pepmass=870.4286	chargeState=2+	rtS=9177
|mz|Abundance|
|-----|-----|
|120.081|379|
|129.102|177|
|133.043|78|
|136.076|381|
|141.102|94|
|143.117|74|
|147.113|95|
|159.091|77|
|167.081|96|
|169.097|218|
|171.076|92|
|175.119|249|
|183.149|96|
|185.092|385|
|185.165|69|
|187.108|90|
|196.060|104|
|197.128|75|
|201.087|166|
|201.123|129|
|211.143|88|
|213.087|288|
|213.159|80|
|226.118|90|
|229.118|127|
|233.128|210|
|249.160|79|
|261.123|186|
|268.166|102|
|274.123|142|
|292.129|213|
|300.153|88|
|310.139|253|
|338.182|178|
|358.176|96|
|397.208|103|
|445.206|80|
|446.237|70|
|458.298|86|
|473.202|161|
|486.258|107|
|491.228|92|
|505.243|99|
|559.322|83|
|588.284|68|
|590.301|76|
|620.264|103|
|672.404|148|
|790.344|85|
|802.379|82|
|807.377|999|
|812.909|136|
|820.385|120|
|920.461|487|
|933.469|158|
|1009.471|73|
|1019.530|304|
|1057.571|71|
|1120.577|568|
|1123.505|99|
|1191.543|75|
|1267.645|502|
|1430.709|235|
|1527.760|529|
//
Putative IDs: {"DPPYFTVLPGWEYR": 0.99}
Formula: C85H114N18O22
Monoisotopic mass: 1738.8355 Da
Precursor error: +4.1 ppm
Explained intensity: 73%
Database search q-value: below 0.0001
Protein match: Protein turtle homolog B (Igsf9b, E9PZ19)
Position in protein: 418-431
Taxon: Mus musculus
Residues the ladder does not order: P9-E12
Peak annotations:
  807.377 y6
  1120.577 y9
  1527.760 y12
  1267.645 y10
  920.461 y7
  185.092 a2
  136.076 immonium Y
  120.081 immonium F
  1019.530 y8
  213.087 b2
  310.139 b3
  175.119 y1
  1430.709 y11
  292.129 b3-H2O
  233.128 PY-CO internal
  261.123 PY internal
  338.182 y2
  473.202 b4
  933.469 b8
  812.909 y13^2
  201.123 TV internal
  820.385 b7
  620.264 b5
  268.166 LPG internal
  505.243 PPYF internal
  183.149 LP-CO internal
  358.176 PPY internal
  211.143 LP internal
  790.344 y6-NH3
  802.379 b7-H2O
  213.159 VL internal
  445.206 a4
  159.091 immonium W
  185.165 VL-CO internal

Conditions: Source species: Mus musculus. Conditions of this sample: genotype: wild type. Proteolysis was carried out with trypsin. The fragmentation method was HCD, and the measurements were made on Q Exactive Plus.